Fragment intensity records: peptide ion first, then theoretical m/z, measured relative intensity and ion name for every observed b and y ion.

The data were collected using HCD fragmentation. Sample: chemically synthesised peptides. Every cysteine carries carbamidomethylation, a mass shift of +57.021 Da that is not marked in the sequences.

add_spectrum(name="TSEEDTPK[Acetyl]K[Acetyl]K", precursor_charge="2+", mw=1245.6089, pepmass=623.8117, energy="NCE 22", peakList=[(147.1128,0.170,"y1+"),(189.0870,0.260,"b2+"),(317.2183,0.130,"y2+"),(318.1296,0.150,"b3+"),(343.2158,0.010,"y5++"),(447.1722,0.250,"b4+"),(465.2505,0.030,"y7++"),(487.3239,0.030,"y3+"),(529.7719,0.460,"y8++"),(562.1991,0.250,"b5+"),(573.2878,0.190,"y9++"),(584.3766,1.000,"y4+"),(663.2468,0.270,"b6+"),(685.4243,0.410,"y5+"),(800.4512,0.480,"y6+"),(929.4938,0.440,"y7+"),(1058.5364,0.260,"y8+"),(1100.5106,0.100,"b9+"),(1145.5685,0.020,"y9+")])

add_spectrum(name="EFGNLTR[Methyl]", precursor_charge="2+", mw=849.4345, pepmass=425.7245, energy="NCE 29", peakList=[(189.1346,0.250,"y1+"),(277.1183,0.030,"b2+"),(290.1823,0.520,"y2+"),(361.2032,0.030,"y6++"),(403.2664,0.450,"y3+"),(517.3093,0.190,"y4+"),(574.3307,1.000,"y5+"),(721.3992,0.070,"y6+")])

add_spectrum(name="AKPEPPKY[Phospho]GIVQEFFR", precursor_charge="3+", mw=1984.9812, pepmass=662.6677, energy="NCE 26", peakList=[(200.1394,0.180,"b2+"),(363.6821,0.020,"y5++"),(413.2163,0.020,"y6++"),(426.2347,0.050,"b4+"),(469.2558,0.030,"y3+"),(524.7468,0.010,"b9++"),(581.2888,0.040,"b10++"),(598.2984,0.050,"y4+"),(630.8231,0.040,"b11++"),(694.8524,0.020,"b12++"),(726.3569,0.110,"y5+"),(732.3578,0.020,"y11++"),(759.3736,0.020,"b13++"),(780.8842,0.690,"y12++"),(825.4254,0.070,"y6+"),(845.4055,0.010,"y13++"),(893.9318,1.000,"y14++"),(995.5309,0.010,"y8+"),(1161.5704,0.020,"b10+")])

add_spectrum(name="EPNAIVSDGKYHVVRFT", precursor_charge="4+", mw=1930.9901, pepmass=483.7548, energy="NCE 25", peakList=[(120.0655,0.030,"y1+"),(311.1896,0.020,"y5++"),(369.5417,0.120,"y9+++"),(407.8840,0.030,"y10+++"),(412.1827,0.030,"b4+"),(423.2350,0.020,"y3+"),(436.8947,0.350,"y11+++"),(461.2507,0.020,"y7++"),(469.9175,1.000,"y12+++"),(507.6122,0.510,"y13+++"),(522.3035,0.070,"y4+"),(525.2667,0.040,"b5+"),(531.2912,0.250,"y14+++"),(553.8089,0.120,"y9++"),(569.3055,0.270,"y15+++"),(601.6564,0.020,"y16+++"),(611.3224,0.170,"y10++"),(621.3719,0.040,"y5+"),(624.3351,0.010,"b6+"),(654.8384,0.790,"y11++"),(704.3726,0.390,"y12++"),(758.4308,0.020,"y6+"),(760.9146,0.080,"y13++"),(921.4941,0.020,"y7+")])

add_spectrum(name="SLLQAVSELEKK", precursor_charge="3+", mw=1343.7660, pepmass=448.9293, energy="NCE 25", peakList=[(147.1128,0.020,"y1+"),(201.1234,0.240,"b2+"),(275.2078,0.050,"y2+"),(314.2074,0.020,"b3+"),(367.2082,0.030,"y6++"),(404.2504,0.010,"y3+"),(416.7424,0.020,"y7++"),(452.2609,0.090,"y8++"),(513.3031,0.020,"b5+"),(516.2902,0.190,"y9++"),(517.3344,0.030,"y4+"),(572.8323,1.000,"y10++"),(629.3743,0.050,"y11++"),(646.3770,0.020,"y5+"),(733.4091,0.140,"y6+"),(832.4775,0.070,"y7+"),(903.5146,0.210,"y8+")])

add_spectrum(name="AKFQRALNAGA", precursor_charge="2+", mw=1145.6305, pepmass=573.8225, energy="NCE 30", peakList=[(147.0764,0.150,"y2+"),(200.1394,0.370,"b2+"),(218.1135,0.120,"y3+"),(332.1565,0.080,"y4+"),(347.2078,0.110,"b3+"),(408.2480,0.050,"b7++"),(465.2694,0.430,"b8++"),(500.7880,0.400,"b9++"),(529.2987,0.300,"b10++"),(538.3040,0.290,"y10++"),(631.3674,0.050,"b5+"),(672.3787,0.140,"y7+"),(702.4045,0.070,"b6+"),(800.4373,0.300,"y8+"),(815.4886,0.270,"b7+"),(929.5316,0.190,"b8+"),(947.5057,1.000,"y9+"),(1000.5687,0.090,"b9+")])

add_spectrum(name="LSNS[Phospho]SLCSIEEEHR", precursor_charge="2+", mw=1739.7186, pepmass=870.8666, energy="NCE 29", peakList=[(175.1190,0.280,"y1+"),(201.1234,0.030,"b2+"),(312.1779,0.250,"y2+"),(315.1663,0.060,"b3+"),(441.2205,0.200,"y3+"),(482.1646,0.030,"b4+"),(570.2631,0.300,"y4+"),(630.2879,0.070,"y10++"),(699.3057,0.660,"y5+"),(713.7870,0.080,"y11++"),(770.8085,0.180,"y12++"),(812.3897,0.320,"y6+"),(814.3245,0.250,"y13++"),(899.4218,0.680,"y7+"),(1042.4275,0.070,"b9+"),(1059.4524,1.000,"y8+"),(1172.5365,0.270,"y9+"),(1259.5685,0.200,"y10+"),(1300.5127,0.030,"b11+")])

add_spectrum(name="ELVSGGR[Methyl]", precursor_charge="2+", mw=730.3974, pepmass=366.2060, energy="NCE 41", peakList=[(189.1346,0.400,"y1+"),(243.1339,0.080,"b2+"),(246.1561,0.070,"y2+"),(303.1775,0.260,"y3+"),(390.2096,1.000,"y4+"),(489.2780,0.360,"y5+")])

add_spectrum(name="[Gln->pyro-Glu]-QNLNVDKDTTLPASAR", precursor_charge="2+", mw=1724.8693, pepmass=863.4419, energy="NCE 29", peakList=[(175.1190,0.090,"y1+"),(226.0822,0.020,"b2+"),(246.1561,0.040,"y2+"),(333.1881,0.060,"y3+"),(339.1663,0.190,"b3+"),(404.2252,0.050,"y4+"),(453.2092,0.380,"b4+"),(501.2780,1.000,"y5+"),(530.2933,0.140,"y10++"),(552.2776,0.290,"b5+"),(587.8068,0.090,"y11++"),(614.3621,0.190,"y6+"),(637.3409,0.100,"y12++"),(667.3046,0.040,"b6+"),(694.3624,0.150,"y13++"),(715.4097,0.180,"y7+"),(750.9045,0.060,"y14++"),(816.4574,0.340,"y8+"),(910.4265,0.150,"b8+"),(931.4843,0.490,"y9+"),(1011.4742,0.030,"b9+"),(1059.5793,0.250,"y10+"),(1112.5219,0.020,"b10+"),(1174.6062,0.530,"y11+"),(1225.6060,0.040,"b11+"),(1273.6747,0.080,"y12+"),(1387.7175,0.030,"y13+"),(1393.6958,0.010,"b13+")])

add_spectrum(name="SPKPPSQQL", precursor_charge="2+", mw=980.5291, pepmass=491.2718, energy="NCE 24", peakList=[(132.1019,0.070,"y1+"),(185.0921,0.150,"b2+"),(260.1605,0.290,"y2+"),(313.1870,0.280,"b3+"),(361.6952,0.150,"b7++"),(388.2191,0.020,"y3+"),(399.2294,0.020,"y7++"),(410.2398,0.020,"b4+"),(425.7245,1.000,"b8++"),(447.7558,0.160,"y8++"),(475.2511,0.020,"y4+"),(507.2926,0.040,"b5+"),(572.3038,0.020,"y5+"),(594.3246,0.120,"b6+"),(669.3566,0.450,"y6+"),(722.3832,0.700,"b7+"),(797.4516,0.140,"y7+"),(850.4418,0.150,"b8+"),(894.5043,0.010,"y8+")])